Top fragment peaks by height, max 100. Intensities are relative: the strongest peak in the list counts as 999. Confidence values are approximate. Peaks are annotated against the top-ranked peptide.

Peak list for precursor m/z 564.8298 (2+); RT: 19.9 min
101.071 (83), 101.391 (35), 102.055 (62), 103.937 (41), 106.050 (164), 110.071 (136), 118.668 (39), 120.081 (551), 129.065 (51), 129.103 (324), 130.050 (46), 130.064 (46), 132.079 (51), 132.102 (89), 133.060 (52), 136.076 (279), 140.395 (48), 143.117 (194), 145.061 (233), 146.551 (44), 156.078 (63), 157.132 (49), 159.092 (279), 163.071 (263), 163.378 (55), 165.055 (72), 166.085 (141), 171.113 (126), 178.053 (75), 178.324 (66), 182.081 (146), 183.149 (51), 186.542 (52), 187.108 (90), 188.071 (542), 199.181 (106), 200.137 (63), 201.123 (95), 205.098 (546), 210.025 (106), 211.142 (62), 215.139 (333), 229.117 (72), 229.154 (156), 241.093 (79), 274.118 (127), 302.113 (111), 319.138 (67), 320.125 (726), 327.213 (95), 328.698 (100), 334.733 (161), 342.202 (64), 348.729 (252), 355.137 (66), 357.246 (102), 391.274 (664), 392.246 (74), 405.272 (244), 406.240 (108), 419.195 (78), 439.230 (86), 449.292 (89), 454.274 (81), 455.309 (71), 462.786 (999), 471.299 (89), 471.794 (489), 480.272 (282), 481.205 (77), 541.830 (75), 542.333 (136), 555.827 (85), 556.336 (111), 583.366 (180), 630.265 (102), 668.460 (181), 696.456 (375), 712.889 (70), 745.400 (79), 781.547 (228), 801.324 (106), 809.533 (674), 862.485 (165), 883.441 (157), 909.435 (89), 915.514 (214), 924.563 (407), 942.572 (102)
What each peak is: [(205.10, "y1+ +W"), (320.13, "y2+ +D"), (171.11, "b2+ +VA"), (327.21, "b3+ +R"), (455.31, "b4+ +K"), (583.37, "b5+ +Q"), (696.46, "b6+ +L"), (348.73, "b6++"), (809.53, "b7+ +L"), (405.27, "b7++"), (924.56, "b8+ +D"), (462.79, "b8++"), (302.11, "y2-H2O+"), (454.27, "b8-NH3++"), (143.12, "a2+"), (668.46, "a6+"), (555.83, "precursor-H2O++"), (342.20, "int(LLD)"), (101.07, "Imm-Q"), (159.09, "Imm-W")]
Likeliest peptide: VARKQLLDW - 99%
Mods: none | Formula: C52H85N15O13 | Calculated mass: 1127.6451 Da | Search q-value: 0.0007 | Protein's organism: Homo sapiens | Precursor neutral mass: 1127.645 Da | Specificity: one end was not made by the enzyme | Residues the ladder does not order: V1-A2

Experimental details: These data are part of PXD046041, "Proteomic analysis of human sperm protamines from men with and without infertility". The sample under study is from Homo sapiens. Proteins were digested with chymotrypsin. The mass spectrometer was Orbitrap Fusion Lumos.